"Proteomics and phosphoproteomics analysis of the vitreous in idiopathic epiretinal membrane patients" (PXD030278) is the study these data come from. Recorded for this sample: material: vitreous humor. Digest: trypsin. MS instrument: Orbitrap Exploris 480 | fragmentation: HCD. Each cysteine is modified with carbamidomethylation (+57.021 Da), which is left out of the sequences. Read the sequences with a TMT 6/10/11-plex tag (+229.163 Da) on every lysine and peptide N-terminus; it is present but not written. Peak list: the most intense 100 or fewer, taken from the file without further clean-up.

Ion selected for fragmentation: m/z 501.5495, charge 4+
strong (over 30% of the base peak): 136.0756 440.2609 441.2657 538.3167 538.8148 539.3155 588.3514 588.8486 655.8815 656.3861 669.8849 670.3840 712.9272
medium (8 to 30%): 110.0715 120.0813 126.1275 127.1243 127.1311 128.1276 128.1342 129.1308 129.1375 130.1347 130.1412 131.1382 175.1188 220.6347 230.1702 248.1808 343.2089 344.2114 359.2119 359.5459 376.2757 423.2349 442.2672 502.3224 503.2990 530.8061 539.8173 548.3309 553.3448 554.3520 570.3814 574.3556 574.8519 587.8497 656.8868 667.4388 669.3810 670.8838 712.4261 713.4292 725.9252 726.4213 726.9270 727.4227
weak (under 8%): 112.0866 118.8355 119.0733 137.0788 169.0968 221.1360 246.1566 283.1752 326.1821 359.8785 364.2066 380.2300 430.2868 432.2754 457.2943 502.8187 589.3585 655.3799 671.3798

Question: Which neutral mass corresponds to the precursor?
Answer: 2002.169 Da, the result of (m/z minus 1.00728) times 4.

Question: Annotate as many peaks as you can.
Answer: 175.1188 -> y1, 246.1566 -> y2, 343.2089 -> y3, 440.2609 -> y4, 220.6347 -> y4++, 553.3448 -> y5, 457.2943 -> b3, 570.3814 -> b4, 432.2754 -> b6++, 538.3167 -> b8++, 359.2119 -> b8+++, 587.8497 -> b9++, 669.3810 -> b10++, 725.9252 -> b11++, 326.1821 -> y3-NH3, 423.2349 -> y4-NH3, 169.0968 -> internal-PA, 110.0715 -> imm H, 112.0866 -> imm R-NH3, 136.0756 -> imm Y, 230.1702 -> whole tag, 126.1275 -> reporter, 127.1243 -> reporter, 127.1311 -> reporter, 128.1276 -> reporter, 128.1342 -> reporter, 129.1308 -> reporter, 129.1375 -> reporter, 130.1347 -> reporter, 130.1412 -> reporter, 131.1382 -> reporter, 137.0788 -> imm Y 13C, 221.1360 -> y4++ 13C, 344.2114 -> y3 13C, 359.5459 -> b8+++ 13C, 359.8785 -> b8+++ 13C2, 441.2657 -> y4 13C, 442.2672 -> y4 13C2, 726.4213 -> b11++ 13C, 726.9270 -> b11++ 13C2, 727.4227 -> b11++ 13C3

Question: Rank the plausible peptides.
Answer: GVALHRPDVYLLPPAR
Probability correct: 99%

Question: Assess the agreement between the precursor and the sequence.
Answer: The error is +0.5 ppm, given a calculated m/z of 501.5493.